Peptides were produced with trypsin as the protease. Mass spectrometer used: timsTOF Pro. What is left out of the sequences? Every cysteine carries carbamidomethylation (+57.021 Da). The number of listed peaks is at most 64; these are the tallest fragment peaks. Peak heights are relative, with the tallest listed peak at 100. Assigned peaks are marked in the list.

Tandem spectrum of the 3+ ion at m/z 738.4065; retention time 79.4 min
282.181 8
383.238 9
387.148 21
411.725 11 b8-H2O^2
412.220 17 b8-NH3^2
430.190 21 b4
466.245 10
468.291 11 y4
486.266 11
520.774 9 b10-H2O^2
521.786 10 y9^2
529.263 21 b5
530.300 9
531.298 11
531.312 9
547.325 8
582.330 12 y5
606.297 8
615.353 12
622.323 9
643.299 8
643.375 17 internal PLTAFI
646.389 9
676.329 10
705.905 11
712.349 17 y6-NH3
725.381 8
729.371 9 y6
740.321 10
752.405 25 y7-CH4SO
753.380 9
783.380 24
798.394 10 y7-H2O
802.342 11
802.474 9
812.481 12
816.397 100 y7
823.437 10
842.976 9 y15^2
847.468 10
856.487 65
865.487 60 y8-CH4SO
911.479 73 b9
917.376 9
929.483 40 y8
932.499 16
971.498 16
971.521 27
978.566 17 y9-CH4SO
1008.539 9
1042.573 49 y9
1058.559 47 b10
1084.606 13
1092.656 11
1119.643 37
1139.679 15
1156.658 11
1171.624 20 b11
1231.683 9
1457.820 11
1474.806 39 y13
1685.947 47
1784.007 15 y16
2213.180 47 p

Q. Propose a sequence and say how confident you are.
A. AKDDVPLTAFILISM[Oxidation]NHALK (confidence 99%)